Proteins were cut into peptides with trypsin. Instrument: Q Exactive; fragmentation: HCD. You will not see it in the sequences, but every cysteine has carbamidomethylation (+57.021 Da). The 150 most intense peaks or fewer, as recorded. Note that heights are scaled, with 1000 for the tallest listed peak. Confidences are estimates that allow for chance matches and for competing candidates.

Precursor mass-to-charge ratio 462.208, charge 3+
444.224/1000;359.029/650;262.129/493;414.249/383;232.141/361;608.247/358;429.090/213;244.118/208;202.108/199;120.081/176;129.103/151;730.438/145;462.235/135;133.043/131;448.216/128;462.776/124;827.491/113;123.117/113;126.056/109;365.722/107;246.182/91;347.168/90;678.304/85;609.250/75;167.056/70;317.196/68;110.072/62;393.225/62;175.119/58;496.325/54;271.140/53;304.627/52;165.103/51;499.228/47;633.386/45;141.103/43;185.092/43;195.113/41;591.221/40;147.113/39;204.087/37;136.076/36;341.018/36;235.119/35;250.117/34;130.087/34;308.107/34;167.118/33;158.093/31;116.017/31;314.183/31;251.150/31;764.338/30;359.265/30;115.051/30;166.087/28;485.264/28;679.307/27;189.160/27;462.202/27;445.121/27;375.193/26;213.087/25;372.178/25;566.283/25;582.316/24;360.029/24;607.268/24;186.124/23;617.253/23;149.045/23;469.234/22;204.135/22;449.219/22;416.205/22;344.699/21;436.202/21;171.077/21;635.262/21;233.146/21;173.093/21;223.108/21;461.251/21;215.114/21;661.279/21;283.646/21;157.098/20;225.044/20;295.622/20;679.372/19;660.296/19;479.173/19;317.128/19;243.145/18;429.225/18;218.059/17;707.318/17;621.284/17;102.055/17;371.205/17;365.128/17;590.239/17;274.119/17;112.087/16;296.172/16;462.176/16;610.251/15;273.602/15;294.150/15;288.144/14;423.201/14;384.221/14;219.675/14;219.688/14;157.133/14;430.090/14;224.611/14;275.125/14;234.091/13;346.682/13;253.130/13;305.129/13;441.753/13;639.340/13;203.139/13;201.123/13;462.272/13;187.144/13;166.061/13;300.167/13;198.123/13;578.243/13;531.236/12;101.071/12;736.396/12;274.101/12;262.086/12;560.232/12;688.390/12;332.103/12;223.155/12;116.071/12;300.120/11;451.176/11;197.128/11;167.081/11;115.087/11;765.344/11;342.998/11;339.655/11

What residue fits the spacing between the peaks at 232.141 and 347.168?
The gap comes to 115.027. The residue that fits is aspartate (D), residue mass 115.027.

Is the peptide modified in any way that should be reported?
Yes, the following: a diglycine remnant of ubiquitin on K2.

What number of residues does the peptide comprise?
11 amino acid residues.

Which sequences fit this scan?
AK[GG]FCGVCTDGR (99%)

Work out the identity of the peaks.
  175.119 y1 +R
  232.141 y2 +G
  347.168 y3 +D
  448.216 y4 +T
  224.611 y4++
  608.247 y5 +C
  304.627 y5++
  707.318 y6 +V
  764.338 y7 +G
  314.183 b2 +AK[GG]
  621.284 b4 +FC
  678.304 b5 +G
  339.655 b5++
  158.093 y1-NH3
  215.114 y2-NH3
  590.239 y5-H2O
  591.221 y5-NH3
  295.622 y5-H2O++
  296.172 b2-H2O
  444.224 b3-NH3
  660.296 b5-H2O
  661.279 b5-NH3
  317.128 internal CGV
  365.128 internal FCG
  607.268 internal K[GG]FCG
  112.087 R-NH3 immonium
  120.081 F immonium
  133.043 C(cam) immonium
  233.146 y2 13C
  305.129 y5++ 13C
  449.219 y4 13C
  609.250 y5 13C
  610.251 y5 13C2
  679.307 b5 13C
  765.344 y7 13C

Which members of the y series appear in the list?
y1, y2, y3, y4, y5, y6 and y7.

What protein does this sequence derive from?
CCN family member 2 (CCN2, P29279), residues 281 to 291.

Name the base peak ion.
The peak at m/z 444.224 is the ion b3-NH3, which here means the first 3 residues (AKF), charge 1+ after loss of ammonia.